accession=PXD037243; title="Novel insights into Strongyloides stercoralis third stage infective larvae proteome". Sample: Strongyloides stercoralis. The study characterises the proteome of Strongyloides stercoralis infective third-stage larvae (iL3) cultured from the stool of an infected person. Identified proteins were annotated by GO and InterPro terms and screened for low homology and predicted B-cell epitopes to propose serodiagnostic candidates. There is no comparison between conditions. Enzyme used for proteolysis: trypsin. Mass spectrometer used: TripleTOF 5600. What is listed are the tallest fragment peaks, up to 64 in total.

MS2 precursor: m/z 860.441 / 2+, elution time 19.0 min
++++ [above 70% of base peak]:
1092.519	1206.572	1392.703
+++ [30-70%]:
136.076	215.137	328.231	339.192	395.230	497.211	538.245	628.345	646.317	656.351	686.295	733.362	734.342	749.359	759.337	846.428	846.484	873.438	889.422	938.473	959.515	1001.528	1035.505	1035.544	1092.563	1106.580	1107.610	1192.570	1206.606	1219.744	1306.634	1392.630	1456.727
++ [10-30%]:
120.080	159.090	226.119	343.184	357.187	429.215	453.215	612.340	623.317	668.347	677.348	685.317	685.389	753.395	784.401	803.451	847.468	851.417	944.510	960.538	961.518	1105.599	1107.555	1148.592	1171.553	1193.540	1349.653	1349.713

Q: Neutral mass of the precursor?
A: 1718.867 Da, from (m/z − 1.00728) × 2.

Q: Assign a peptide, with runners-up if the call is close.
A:
1. TIIWNGPPGVFEFDK - 99%

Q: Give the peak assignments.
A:
120.080: immonium F
159.090: immonium W
215.137: b2
538.245: y4
628.345: b5
668.347: b6-NH3
685.317: y5
784.401: y6
851.417: precursor-H2O^2
938.473: y8
1035.505: y9
1035.544: b10
1092.519: y10
1206.572: y11
1392.630: y12

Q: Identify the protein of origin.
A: Phosphoglycerate kinase (A0A0K0EBE3), residues 334 to 348.

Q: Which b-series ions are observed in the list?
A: b2, b5 and b10.

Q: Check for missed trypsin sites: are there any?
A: None present.